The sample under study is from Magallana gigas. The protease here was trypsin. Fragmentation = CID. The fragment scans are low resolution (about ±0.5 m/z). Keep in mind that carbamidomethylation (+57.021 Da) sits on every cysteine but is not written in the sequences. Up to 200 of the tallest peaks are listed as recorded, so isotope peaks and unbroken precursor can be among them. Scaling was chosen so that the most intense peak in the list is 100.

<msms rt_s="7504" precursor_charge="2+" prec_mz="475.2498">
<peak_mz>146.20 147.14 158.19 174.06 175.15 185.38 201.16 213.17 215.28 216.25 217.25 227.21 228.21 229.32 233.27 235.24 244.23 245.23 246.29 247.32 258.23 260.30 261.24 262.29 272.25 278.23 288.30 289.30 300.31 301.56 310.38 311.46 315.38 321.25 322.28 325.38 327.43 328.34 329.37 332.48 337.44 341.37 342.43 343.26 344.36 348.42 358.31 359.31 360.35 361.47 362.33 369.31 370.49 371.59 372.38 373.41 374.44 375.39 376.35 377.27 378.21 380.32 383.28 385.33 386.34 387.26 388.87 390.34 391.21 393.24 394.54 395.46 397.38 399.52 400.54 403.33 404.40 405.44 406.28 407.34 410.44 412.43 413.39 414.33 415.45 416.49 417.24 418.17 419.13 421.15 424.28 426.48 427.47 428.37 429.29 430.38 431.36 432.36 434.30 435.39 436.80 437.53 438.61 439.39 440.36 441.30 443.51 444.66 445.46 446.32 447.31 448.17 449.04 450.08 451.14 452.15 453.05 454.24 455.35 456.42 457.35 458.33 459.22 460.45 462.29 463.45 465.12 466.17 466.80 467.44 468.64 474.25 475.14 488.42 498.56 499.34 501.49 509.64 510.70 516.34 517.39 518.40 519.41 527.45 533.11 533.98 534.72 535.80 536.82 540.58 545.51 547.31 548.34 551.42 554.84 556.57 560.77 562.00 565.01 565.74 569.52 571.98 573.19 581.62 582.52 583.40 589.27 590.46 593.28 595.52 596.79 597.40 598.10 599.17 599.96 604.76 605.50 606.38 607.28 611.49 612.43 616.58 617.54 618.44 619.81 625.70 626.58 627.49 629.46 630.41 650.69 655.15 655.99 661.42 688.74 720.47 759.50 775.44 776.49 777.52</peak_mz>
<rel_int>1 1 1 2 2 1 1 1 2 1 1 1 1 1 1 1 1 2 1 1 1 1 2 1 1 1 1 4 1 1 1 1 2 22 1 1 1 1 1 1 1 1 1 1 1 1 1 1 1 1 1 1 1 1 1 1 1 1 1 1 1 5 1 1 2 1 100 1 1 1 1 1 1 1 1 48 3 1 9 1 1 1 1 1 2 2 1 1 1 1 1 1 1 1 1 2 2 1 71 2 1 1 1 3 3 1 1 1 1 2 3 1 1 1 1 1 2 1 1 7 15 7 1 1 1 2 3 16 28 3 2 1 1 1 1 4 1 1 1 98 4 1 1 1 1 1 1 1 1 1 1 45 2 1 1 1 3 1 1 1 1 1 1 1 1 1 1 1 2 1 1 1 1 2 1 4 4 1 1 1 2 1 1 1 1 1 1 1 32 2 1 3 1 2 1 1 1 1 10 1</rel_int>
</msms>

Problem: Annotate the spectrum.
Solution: 175.15 y(1) +R | 289.30 y(2) +N | 403.33 y(3) +N | 516.34 y(4) +I | 629.46 y(5) +I | 776.49 y(6) +F | 388.87 y(6)++ | 174.06 b(1) +[Acetyl]-M | 321.25 b(2) +F | 434.30 b(3) +I | 547.31 b(4) +I | 661.42 b(5) +N | 386.34 y(3)-NH3 | 499.34 y(4)-NH3 | 406.28 a(3) | 466.17 precursor-H2O++ | 387.26 y(3)-NH3 isotope | 404.40 y(3) isotope | 435.39 b(3) isotope | 517.39 y(4) isotope | 548.34 b(4) isotope | 630.41 y(5) isotope | 777.52 y(6) isotope

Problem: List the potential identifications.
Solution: [Acetyl]-MFIINNR (prob. 0.99)

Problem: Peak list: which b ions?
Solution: b1, b2, b3, b4 and b5.

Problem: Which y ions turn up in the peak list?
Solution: y1, y2, y3, y4, y5 and y6.

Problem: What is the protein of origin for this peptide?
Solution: Uncharacterized protein (CGI_10004099, K1QI52), residues 1 to 7 (shared; other genes: 1).

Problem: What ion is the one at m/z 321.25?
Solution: m/z 321.25 is due to b(2), that is, the first 2 residues (MF), charge 1+.